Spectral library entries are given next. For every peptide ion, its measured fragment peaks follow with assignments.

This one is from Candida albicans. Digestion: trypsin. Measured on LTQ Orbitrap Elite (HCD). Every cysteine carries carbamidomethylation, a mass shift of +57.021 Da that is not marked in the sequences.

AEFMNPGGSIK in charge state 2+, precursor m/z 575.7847
peak(102.056, 313) imm(E)
peak(104.054, 101) imm(M)
peak(110.072, 670)
peak(120.082, 860) imm(F)
peak(129.103, 352) y(1)-H2O
peak(130.087, 184) y(1)-NH3
peak(136.077, 999)
peak(140.071, 150)
peak(147.114, 334) y(1)
peak(155.082, 165) internal PG
peak(158.094, 67)
peak(166.062, 90)
peak(173.093, 602) a(2)
peak(175.120, 136)
peak(185.093, 119)
peak(186.088, 51)
peak(187.109, 80)
peak(195.092, 58)
peak(201.088, 628) b(2)
peak(203.103, 81)
peak(203.119, 177)
peak(207.125, 54)
peak(212.104, 75) internal NP
peak(213.088, 71)
peak(218.152, 57)
peak(223.109, 68)
peak(234.146, 56)
peak(235.121, 164)
peak(237.123, 59)
peak(246.092, 64) internal MN
peak(251.122, 198) internal FM-CO
peak(251.151, 50)
peak(279.118, 83) internal FM
peak(281.127, 83)
peak(299.138, 110) internal PGGS
peak(310.178, 243)
peak(320.127, 99)
peak(338.138, 92)
peak(347.230, 74) y(3)
peak(348.158, 208) b(3)
peak(358.152, 187)
peak(393.164, 47) internal FMN
peak(394.212, 76)
peak(404.255, 62) y(4)
peak(412.224, 60) internal PGGSI
peak(423.265, 63)
peak(451.223, 49)
peak(461.273, 83) y(5)
peak(463.233, 160)
peak(468.226, 49)
peak(481.205, 100)
peak(511.758, 147)
peak(540.320, 55) y(6)-H2O
peak(558.328, 798) y(6)
peak(672.372, 364) y(7)
peak(674.358, 110)
peak(701.293, 65)
peak(747.410, 49)
peak(760.391, 198)
peak(788.395, 248)
peak(803.414, 212) y(8)
peak(923.458, 78)
peak(925.455, 59)
peak(950.482, 223) y(9)
Posterior probability: 0.99

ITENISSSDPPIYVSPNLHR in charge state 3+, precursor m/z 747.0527
peak(102.056, 71) imm(E)
peak(116.072, 96)
peak(120.081, 72)
peak(129.103, 139)
peak(132.077, 177)
peak(136.076, 344) imm(Y)
peak(142.123, 69)
peak(147.114, 152)
peak(157.135, 75)
peak(169.135, 120)
peak(171.114, 83)
peak(175.120, 252) y(1)
peak(183.150, 154) internal PI-CO
peak(185.129, 115)
peak(187.145, 166) a(2)
peak(197.130, 210) b(2)-H2O
peak(200.141, 128) internal NI-CO
peak(203.102, 69) internal TE-CO
peak(211.145, 115) internal PI
peak(215.140, 215) b(2)
peak(217.137, 187)
peak(226.083, 93) internal EN-H2O
peak(228.136, 70) internal NI
peak(231.099, 157) internal TE
peak(244.093, 253) internal EN
peak(245.131, 126)
peak(275.082, 82)
peak(294.182, 96)
peak(299.173, 144)
peak(308.198, 129) internal PPI
peak(316.200, 124)
peak(318.684, 87) y(5)²⁺
peak(326.173, 108) b(3)-H2O
peak(345.142, 189) internal TEN
peak(346.180, 89)
peak(357.178, 89) internal ENI
peak(363.205, 228)
peak(377.133, 71) internal SSSD
peak(389.149, 69)
peak(391.237, 468)
peak(430.233, 70) a(4)
peak(458.227, 204) b(4)
peak(471.263, 84) internal PPIY
peak(522.747, 73)
peak(547.287, 106)
peak(571.319, 103)
peak(591.354, 140)
peak(598.347, 67)
peak(631.309, 168)
peak(636.362, 334) y(5)
peak(646.863, 999) y(11)²⁺
peak(678.328, 134)
peak(723.393, 553) y(6)
peak(729.400, 78)
peak(748.876, 110)
peak(749.407, 140)
peak(822.463, 323) y(7)
peak(825.394, 121)
peak(947.438, 112) b(9)
peak(985.526, 443) y(8)
peak(1035.535, 474)
peak(1098.614, 101) y(9)
peak(1195.680, 233)
peak(1292.722, 225) y(11)
Posterior probability: 0.99

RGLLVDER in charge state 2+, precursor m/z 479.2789
peak(101.072, 87)
peak(102.056, 278) imm(E)
peak(110.072, 685)
peak(112.088, 101) imm(R-NH3)
peak(115.088, 56)
peak(116.071, 113)
peak(120.082, 252)
peak(129.103, 751)
peak(130.087, 344)
peak(136.076, 199)
peak(143.119, 49)
peak(147.114, 509)
peak(156.077, 74)
peak(157.109, 64) y(1)-H2O
peak(158.093, 101) y(1)-NH3
peak(159.093, 92)
peak(166.062, 96)
peak(171.077, 53)
peak(173.129, 99)
peak(175.120, 621) y(1)
peak(176.083, 91)
peak(183.114, 61)
peak(187.145, 58)
peak(193.110, 79)
peak(201.125, 91)
peak(209.141, 88)
peak(213.088, 47)
peak(215.140, 50)
peak(218.151, 101)
peak(221.105, 368)
peak(223.108, 48)
peak(226.120, 47)
peak(237.136, 63)
peak(239.115, 83)
peak(249.099, 682)
peak(250.083, 65)
peak(260.198, 233)
peak(267.110, 469)
peak(269.126, 73)
peak(286.154, 62) y(2)-H2O
peak(287.135, 89) y(2)-NH3
peak(294.183, 49)
peak(301.115, 56)
peak(304.163, 999) y(2)
peak(314.135, 50)
peak(348.168, 145)
peak(366.179, 132)
peak(401.167, 55)
peak(413.225, 77)
peak(413.727, 81)
peak(470.767, 74) precursor-NH3²⁺
peak(473.217, 61)
peak(490.246, 193)
peak(539.370, 47) b(5)
peak(582.412, 82)
peak(589.313, 441)
peak(590.847, 65)
peak(591.326, 67)
peak(637.372, 107) b(6)-NH3
peak(654.397, 533) b(6)
peak(672.386, 99)
peak(688.381, 436)
peak(691.370, 60)
peak(801.453, 73) y(7)
Posterior probability: 0.99